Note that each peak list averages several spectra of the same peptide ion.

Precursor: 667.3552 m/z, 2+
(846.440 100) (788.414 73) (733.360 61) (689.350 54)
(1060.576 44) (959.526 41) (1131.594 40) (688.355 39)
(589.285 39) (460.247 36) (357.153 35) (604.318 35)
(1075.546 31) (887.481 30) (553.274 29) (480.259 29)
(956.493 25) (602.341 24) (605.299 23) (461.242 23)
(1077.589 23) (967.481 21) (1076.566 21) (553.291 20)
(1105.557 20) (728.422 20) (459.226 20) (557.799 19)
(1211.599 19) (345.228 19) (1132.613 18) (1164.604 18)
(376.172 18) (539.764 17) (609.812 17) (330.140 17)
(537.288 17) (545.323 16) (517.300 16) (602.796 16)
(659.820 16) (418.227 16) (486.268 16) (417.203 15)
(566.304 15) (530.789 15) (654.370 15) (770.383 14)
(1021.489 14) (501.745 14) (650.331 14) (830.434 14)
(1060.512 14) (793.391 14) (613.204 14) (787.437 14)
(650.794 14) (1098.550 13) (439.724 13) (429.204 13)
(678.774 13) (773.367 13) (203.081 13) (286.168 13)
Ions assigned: b2 = 203.081; internal ATL = 286.168; b4-H2O = 357.153; internal MATL = 417.203; y8^2 = 480.259; y9^2 = 530.789; y10-NH3^2 = 557.799; y10^2 = 566.304; y5 = 604.318; y6 = 733.360; y7 = 846.440; y8 = 959.526; y9 = 1060.576; y10 = 1131.594; y10 isotope = 1132.613
Best candidate: AMATLIENELTK
Probability correct: 0.99
Mods: none; Chemical formula: C57H100N14O20S; Calculated monoisotopic mass: 1332.6959 Da; Residues whose order the peaks leave open: A1-M2, N8-K12

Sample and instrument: The sample derives from Zea mays. Fragmentation mode: CID.